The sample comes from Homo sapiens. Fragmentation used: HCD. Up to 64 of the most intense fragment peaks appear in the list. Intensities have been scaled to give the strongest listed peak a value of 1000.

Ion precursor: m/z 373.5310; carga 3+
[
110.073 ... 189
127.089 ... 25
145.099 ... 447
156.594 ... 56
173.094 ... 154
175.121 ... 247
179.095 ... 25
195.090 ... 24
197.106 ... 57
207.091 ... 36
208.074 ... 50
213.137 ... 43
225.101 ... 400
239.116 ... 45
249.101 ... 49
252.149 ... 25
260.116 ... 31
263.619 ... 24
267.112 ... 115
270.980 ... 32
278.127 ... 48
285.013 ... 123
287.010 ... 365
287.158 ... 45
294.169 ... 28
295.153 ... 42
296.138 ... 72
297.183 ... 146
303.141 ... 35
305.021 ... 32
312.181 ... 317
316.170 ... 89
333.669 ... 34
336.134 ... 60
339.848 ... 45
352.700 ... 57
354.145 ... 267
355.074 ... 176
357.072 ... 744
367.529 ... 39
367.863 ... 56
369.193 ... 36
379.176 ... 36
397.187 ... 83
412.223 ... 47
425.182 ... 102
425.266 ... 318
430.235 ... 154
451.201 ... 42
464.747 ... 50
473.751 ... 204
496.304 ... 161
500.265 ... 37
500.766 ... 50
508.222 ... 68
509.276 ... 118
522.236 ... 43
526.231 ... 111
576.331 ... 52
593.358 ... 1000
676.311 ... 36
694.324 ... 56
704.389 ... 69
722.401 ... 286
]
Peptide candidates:
* TASHEPALHR [almost certain]
Molecular formula: C47H75N17O15
Monoisotopic mass: 1117.5629 Da
Bonds covered: 9 of 9
Protein match: Autoimmune regulator (AIRE, O43918)
Order taken from the database: none
Fragment ions: 593.358 y5; 145.099 a2; 225.101 internal-SH; 425.266 y3; 312.181 y2; 722.401 y6; 354.145 internal-SHE; 175.121 y1; 473.751 y8^2; 110.073 Imm-H; 496.304 y4; 173.094 b2; 430.235 y7^2; 297.183 y5^2; 267.112 internal-HE; 526.231 b5; 425.182 internal-ASHE; 316.170 y8^3; 397.187 b4; 296.138 internal-ASH; 704.389 y6-18; 508.222 b5-18; 336.134 internal-SHE-18; 352.700 y6-18^2; 197.106 internal-SH-28; 694.324 b7; 156.594 y2^2; 576.331 y5-17; 464.747 y8-18^2; 249.101 internal-HE-18; 278.127 internal-ASH-18; 239.116 internal-HE-28; 339.848 y9^3; 287.158 y7^3; 213.137 y3^2; 451.201 internal-SHEP; 295.153 y2-17; 367.529 parent-18^3; 500.265 y9-18^2; 676.311 b7-18; 369.193 a4; 379.176 b4-18; 207.091 internal-SH-18; 303.141 b6-18^2; 294.169 y2-18; 263.619 b5^2